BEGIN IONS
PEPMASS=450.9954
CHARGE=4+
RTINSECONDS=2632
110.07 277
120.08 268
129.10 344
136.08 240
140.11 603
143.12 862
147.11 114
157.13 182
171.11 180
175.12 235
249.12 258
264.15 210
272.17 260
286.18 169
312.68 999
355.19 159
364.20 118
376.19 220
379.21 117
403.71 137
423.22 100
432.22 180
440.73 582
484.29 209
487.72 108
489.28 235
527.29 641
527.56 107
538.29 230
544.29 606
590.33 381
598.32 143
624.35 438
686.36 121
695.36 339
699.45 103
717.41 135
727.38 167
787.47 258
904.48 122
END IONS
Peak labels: 175.12 is y1, 376.19 is y4, 489.28 is y5, 590.33 is y6, 727.38 is y7, 364.20 is y7++, 598.32 is y10++, 695.36 is y12++, 544.29 is y14+++, 171.11 is b2, 355.19 is y7-H2O++, 686.36 is y12-H2O++, 143.12 is a2, 379.21 is int. K[Propionyl]GH, 110.07 is Imm-H, 120.08 is Imm-F
Ranking:
1) GLGK[Propionyl]GHK[Propionyl]FHHTIGGSR (0.85)
Calculated monoisotopic mass: 1799.9543 Da; Protein: Large ribosomal subunit protein eL15 (RPL15, P61313); Precursor neutral mass: 1799.952 Da; Residues the ladder does not order: G1-L2, G3-K4, G5-H6, K7-H9, G13-S15

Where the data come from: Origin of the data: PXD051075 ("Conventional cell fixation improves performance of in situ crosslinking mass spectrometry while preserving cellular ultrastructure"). Species listed for the study: Escherichia coli and Homo sapiens. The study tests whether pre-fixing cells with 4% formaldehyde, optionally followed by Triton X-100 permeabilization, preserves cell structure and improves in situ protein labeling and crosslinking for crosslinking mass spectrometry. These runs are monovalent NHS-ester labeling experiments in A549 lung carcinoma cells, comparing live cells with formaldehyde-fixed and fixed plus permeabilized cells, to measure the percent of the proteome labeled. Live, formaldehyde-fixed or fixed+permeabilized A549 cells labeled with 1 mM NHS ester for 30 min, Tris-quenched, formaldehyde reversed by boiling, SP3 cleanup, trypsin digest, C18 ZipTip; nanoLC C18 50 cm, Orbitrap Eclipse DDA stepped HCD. Protein cleavage by trypsin. Fragmentation by HCD; spectra measured on Orbitrap Eclipse.